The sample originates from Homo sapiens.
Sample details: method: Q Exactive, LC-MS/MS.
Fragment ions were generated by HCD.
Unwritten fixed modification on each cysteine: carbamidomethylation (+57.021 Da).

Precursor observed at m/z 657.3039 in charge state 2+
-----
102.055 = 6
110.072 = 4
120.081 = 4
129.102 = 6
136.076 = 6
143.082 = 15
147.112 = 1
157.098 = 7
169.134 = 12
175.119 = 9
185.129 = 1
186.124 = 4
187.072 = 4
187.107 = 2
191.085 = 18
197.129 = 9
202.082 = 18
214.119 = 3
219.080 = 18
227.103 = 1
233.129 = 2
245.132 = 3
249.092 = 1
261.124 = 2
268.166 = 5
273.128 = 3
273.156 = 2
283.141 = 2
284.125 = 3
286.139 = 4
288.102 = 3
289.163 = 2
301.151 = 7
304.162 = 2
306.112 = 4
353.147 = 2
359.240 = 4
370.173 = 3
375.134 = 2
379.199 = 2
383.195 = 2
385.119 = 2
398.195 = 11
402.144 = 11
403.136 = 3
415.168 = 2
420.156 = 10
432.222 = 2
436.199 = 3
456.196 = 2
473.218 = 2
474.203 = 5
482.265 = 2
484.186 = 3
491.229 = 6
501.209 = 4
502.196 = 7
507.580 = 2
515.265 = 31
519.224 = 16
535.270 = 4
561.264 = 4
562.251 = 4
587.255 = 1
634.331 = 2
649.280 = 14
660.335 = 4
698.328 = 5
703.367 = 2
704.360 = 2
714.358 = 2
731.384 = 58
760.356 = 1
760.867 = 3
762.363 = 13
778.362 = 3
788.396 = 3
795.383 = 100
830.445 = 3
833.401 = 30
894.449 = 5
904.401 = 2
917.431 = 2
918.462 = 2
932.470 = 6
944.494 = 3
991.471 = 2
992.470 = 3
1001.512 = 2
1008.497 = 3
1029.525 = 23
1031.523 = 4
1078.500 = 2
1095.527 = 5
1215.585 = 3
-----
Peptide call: SMSNVPYVM[Oxidation]NR
Chance of being right: 99%
Also possible: none
Modified residues: oxidation on M9 | Monoisotopic mass: 1312.5904 Da | Error: +2.2 ppm | Neutral mass: 1312.593 Da | Stretches of unproven order: S1-M2
Peak labels: 136.08 [Imm-Y], 175.12 [y1], 191.09 [a2], 219.08 [b2], 283.14 [SNV-H2O internal], 288.10 [b3-H2O], 289.16 [y2], 301.15 [SNV internal], 306.11 [b3], 398.20 [y6^2+], 402.14 [b4-H2O], 420.16 [b4], 436.20 [y3], 491.23 [a5], 501.21 [b5-H2O], 502.20 [b5-NH3], 519.22 [b5], 535.27 [y4], 634.33 [y5-CH4SO], 698.33 [y5], 731.38 [y6-CH4SO], 778.36 [y6-NH3], 795.38 [y6], 894.45 [y7], 944.49 [y8-CH4SO], 991.47 [y8-NH3], 1008.50 [y8], 1031.52 [y9-CH4SO], 1078.50 [y9-NH3], 1095.53 [y9]